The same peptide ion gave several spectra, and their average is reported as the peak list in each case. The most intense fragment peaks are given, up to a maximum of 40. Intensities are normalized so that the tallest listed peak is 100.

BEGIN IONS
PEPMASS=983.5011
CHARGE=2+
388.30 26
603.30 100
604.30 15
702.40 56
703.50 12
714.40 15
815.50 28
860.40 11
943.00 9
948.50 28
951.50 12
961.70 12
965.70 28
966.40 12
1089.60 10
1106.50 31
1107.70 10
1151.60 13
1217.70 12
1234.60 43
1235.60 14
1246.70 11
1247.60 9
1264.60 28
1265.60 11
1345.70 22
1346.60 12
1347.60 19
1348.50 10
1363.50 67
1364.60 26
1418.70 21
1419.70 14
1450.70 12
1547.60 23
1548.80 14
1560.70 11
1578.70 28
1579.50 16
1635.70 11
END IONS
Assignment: GM[Oxidation]TIEALQQYIVSQGPSK [0.99]
PTMs: oxidation on M2; Theoretical neutral mass: 1964.9877 Da; Cleavages seen: 11 of 17; Protein: Probable glutamate--tRNA ligase, cytoplasmic (gus1, O13775)
Fragment annotation:
603.30  y6
1363.50  b12
702.40  y7
1234.60  y11
1106.50  y10
1264.60  b11
815.50  y8
1578.70  b14
388.30  y4
1364.60  b12 M+1
1547.60  y14
1345.70  b12-H2O
1418.70  y13
1347.60  y12
1579.50  b14 M+1
604.30  y6 M+1
714.40  b7-H2O
1235.60  y11 M+1
1419.70  y13 M+1
1151.60  b10
1450.70  b13
703.50  y7 M+1
1265.60  b11 M+1
1635.70  b15
860.40  b8
1246.70  b11-H2O
1560.70  b14-H2O
1089.60  y10-NH3
1107.70  y10 M+1
1348.50  y12 M+1

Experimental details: The specimen is from Schizosaccharomyces pombe. The peptide ions were fragmented by CID. The fragment scans are low resolution (about ±0.5 m/z).